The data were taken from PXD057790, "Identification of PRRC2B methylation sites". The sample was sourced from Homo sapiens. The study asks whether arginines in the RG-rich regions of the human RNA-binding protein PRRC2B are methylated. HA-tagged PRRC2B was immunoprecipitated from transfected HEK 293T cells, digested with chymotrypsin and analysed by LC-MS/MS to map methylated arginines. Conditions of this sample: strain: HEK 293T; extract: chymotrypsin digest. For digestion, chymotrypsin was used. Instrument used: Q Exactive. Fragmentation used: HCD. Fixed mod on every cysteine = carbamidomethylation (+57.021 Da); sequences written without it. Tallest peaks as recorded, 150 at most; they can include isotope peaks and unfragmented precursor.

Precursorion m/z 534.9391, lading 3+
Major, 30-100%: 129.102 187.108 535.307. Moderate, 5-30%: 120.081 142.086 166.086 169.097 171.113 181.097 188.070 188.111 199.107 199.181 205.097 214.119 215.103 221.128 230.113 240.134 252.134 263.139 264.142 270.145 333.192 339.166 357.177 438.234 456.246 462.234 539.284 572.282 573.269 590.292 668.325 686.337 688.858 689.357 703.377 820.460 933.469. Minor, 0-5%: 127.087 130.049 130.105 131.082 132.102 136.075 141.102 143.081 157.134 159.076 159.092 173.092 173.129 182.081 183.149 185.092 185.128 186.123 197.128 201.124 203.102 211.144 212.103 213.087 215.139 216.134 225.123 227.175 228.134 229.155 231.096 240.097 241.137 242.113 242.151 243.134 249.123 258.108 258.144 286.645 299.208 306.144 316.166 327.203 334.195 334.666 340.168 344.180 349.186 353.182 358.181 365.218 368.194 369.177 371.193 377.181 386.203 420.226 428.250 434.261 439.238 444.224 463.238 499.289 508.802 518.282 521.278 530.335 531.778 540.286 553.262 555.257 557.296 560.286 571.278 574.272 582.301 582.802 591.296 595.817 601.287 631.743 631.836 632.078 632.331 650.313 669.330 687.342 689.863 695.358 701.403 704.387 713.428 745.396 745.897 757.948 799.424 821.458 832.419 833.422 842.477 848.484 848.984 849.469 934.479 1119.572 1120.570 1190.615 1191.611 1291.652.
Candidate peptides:
1) DVPTASVTEIQEKW	very strong, 99%
Monoisotopic mass: 1601.7937 Da
Error: +1.1 ppm
Bonds covered: 12 of 13
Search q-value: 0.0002
Taxon: Homo sapiens
Order not fixed by the main ion series: D1-V2
Peak labels:
W immonium	159.092
a2	187.108
a2 M+1	188.111
y1	205.097
b2	215.103
int ASV-18	240.134
int ASV-18 M+1	241.137
int PTA-18	252.134
int ASV	258.144
int PTA	270.145
y4-18(2+)	286.645
y2-17	316.166
y2	333.192
y2 M+1	334.195
int TEI	344.180
int EIQ-18	353.182
int PTAS	357.177
int PTAS M+1	358.181
int QEK-18	368.194
int EIQ	371.193
int QEK	386.203
y3-18	444.224
int PTASV	456.246
y3	462.234
y3 M+1	463.238
int IQEK	499.289
b6-18	553.262
int PTASVT	557.296
y9(2+)	560.286
b6	571.278
y4-18	572.282
y4-17	573.269
y4-17 M+1	574.272
y4	590.292
y4 M+1	591.296
y12-17(2+)	686.337
y5	703.377
y6	832.419
y6 M+1	833.422
y7	933.469
y7 M+1	934.479
y9	1119.572
y9 M+1	1120.570
y10	1190.615
y10 M+1	1191.611
y11	1291.652